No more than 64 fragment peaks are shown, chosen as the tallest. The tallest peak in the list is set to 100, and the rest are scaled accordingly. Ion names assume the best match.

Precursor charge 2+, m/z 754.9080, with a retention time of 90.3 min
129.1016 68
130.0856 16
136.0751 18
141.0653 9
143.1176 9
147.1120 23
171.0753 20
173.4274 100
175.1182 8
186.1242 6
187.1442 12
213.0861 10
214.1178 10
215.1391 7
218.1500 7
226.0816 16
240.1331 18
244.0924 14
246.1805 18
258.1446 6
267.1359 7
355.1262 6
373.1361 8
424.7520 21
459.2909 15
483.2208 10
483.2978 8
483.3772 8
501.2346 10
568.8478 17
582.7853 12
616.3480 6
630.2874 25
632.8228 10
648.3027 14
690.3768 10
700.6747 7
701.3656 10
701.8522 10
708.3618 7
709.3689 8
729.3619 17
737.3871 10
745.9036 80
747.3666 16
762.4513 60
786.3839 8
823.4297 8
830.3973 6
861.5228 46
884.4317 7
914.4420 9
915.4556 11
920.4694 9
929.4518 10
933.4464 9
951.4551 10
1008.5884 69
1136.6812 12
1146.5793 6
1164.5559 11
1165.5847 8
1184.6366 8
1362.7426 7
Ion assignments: y1-H2O (129.1016), y1-NH3 (130.0856), y1 (147.1120), internal VN-CO (186.1242), internal VN (214.1178), b2-H2O (226.0816), internal EK-H2O (240.1331), b2 (244.0924), y2 (246.1805), internal EK (258.1446), b3-H2O (355.1262), b3 (373.1361), y4 (459.2909), b4-H2O (483.2208), b4 (501.2346), y10^2+ (568.8478), b10^2+ (582.7853), b5-H2O (630.2874), b5 (648.3027), y12^2+ (690.3768), b6-H2O (729.3619), p-H2O^2+ (745.9036), b6 (747.3666), y7 (762.4513), b7-H2O (786.3839), y8 (861.5228), b8-H2O (933.4464), b8 (951.4551), y9 (1008.5884), y10 (1136.6812), b10 (1164.5559), y12-NH3 (1362.7426)
Candidates, best first:
* ENEKFVGFVNVVK, probability 0.99
PTMs: none
Theoretical neutral mass: 1507.8035 Da
Precursor mass error: -1.3 ppm
Backbone bonds with an ion: 11 of 12
Neutral mass: 1507.801 Da
Order not fixed by the main ion series: G7-F8

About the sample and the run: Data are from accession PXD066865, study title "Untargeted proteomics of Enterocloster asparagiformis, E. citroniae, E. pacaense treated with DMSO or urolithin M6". Recorded for this sample: material: cell lysate; treatment: vehicle (DMSO); time: 4 h. Digestion: trypsin. Acquired on Orbitrap Fusion.